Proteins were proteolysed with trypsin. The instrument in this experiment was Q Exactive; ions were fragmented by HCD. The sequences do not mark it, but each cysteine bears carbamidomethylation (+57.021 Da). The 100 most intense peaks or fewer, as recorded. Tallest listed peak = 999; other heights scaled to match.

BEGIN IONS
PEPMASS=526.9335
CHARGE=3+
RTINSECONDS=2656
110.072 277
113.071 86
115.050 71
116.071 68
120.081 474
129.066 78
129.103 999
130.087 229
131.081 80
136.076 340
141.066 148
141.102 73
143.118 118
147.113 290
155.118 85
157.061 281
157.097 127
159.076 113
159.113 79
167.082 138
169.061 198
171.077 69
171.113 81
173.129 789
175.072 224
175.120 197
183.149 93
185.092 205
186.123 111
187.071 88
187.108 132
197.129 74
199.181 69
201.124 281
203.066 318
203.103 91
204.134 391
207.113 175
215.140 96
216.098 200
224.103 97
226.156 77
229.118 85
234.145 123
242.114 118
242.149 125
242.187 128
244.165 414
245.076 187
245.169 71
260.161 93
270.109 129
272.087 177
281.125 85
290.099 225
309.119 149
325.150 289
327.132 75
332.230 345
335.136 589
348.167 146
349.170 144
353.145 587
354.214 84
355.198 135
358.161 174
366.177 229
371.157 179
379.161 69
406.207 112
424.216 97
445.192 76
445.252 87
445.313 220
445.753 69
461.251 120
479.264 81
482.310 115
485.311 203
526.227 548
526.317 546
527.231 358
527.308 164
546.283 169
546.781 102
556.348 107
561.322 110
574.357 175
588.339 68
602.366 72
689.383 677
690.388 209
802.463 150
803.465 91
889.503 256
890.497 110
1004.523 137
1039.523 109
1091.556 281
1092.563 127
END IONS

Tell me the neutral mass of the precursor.
The value is 1577.779 Da, the product of (m/z − 1.00728) and 3.

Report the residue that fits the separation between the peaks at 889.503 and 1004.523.
The peaks are 115.020 apart, matching aspartate (D) with residue mass 115.027.

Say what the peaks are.
147.11: y1 +K | 204.13: y2 +G | 332.23: y3 +K | 445.31: y4 +L | 574.36: y5 +E | 689.38: y6 +D | 802.46: y7 +L | 889.50: y8 +S | 445.25: y8^2+ | 1004.52: y9 +D | 1091.56: y10 +S | 546.28: y10^2+ | 187.07: b2 +EG | 129.10: y1-18 | 130.09: y1-17 | 186.12: y2-18 | 187.11: y2-17 | 556.35: y5-18 | 169.06: b2-18 | 270.11: b3-18 | 371.16: b4-18 | 159.08: a2 | 272.09: int. SDS-18 | 290.10: int. SDS | 358.16: int. LDE | 445.19: int. SLDE | 445.75: y8^2+ iso1 | 546.78: y10^2+ iso1 | 690.39: y6 iso1 | 803.47: y7 iso1 | 1092.56: y10 iso1

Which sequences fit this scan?
EGTTVSDSLDELKGK
Match confidence: very high, 99%

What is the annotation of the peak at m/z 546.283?
The ion y10^2+ gives the peak at m/z 546.283; it corresponds to the last 10 residues (SDSLDELKGK), charge 2+.

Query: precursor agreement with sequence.
From the calculated m/z, 526.9334, an error of +0.1 ppm follows.